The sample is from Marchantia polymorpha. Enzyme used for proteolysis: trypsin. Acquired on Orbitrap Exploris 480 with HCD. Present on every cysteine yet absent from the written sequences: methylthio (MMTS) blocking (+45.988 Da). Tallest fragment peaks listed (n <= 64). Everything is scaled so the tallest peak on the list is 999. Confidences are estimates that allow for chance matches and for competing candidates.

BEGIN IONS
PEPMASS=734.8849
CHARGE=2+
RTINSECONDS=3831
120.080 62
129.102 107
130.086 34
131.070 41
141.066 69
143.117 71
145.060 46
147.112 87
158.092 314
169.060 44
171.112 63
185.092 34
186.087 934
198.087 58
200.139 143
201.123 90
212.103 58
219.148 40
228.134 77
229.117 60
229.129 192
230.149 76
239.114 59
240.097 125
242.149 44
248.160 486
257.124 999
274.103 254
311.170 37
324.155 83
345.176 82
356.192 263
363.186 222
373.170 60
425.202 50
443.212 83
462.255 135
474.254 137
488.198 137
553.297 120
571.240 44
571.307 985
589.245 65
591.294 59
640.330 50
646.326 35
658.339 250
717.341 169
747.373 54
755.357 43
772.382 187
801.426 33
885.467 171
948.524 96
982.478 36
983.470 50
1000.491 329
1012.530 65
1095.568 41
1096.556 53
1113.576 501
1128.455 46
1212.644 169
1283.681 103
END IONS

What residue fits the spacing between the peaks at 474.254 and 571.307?
The gap equals 97.053 and corresponds to proline (P), which has a residue mass of 97.053.

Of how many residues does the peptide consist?
It has 14 residues.

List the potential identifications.
NAAVLDLNSPPETK
Confidence: 0.99

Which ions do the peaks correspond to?
129.102 y1-18, 130.086 y1-17, 143.117 int AV-28, 147.112 y1, 158.092 a2, 169.060 b2-17, 171.112 int AV, 185.092 int SP, 186.087 b2, 200.139 int LN-28, 201.123 int LD-28, 228.134 int LN, 229.117 int LD, 229.129 a3, 230.149 y2-18, 239.114 b3-18, 240.097 b3-17, 242.149 int AAV, 248.160 y2, 257.124 b3, 324.155 int PPE, 356.192 b4, 425.202 int PPET, 474.254 y4, 553.297 y5-18, 571.307 y5, 640.330 y6-18, 658.339 y6, 755.357 y7-17, 772.382 y7, 885.467 y8, 982.478 y9-18, 983.470 y9-17, 1000.491 y9, 1095.568 y10-18, 1096.556 y10-17, 1113.576 y10, 1212.644 y11, 1283.681 y12